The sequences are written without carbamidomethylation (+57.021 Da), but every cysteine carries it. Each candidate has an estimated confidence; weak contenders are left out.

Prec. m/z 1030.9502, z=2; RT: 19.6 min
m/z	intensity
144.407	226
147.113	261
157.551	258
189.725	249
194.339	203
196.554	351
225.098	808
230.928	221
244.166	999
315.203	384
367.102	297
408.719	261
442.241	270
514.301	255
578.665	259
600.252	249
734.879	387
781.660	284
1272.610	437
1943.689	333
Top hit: SHTGGSM[+15.9949]DGTANSNVDQAAPK
Posterior probability: 0.90
Monoisotopic mass: 2059.8865 Da
Intensity explained: 45%
Bond coverage: 6 of 20
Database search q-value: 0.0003
From protein: N-myc downstream regulated 1a (NDRG1, A0A671Y858)
Organism: Sparus aurata
Neutral mass: 2059.886 Da
Order not shown by the fragments: S1-H2, T3-D8, G9-D16, Q17-A18
Identified fragments:
ion	m/z
y1	147.113
y2	244.166
y3	315.203
y5	514.301
y13	1272.610
b2	225.098

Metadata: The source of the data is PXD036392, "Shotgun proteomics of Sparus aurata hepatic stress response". The sample derives from Sparus aurata. The protease here was trypsin. Instrument used: Q Exactive.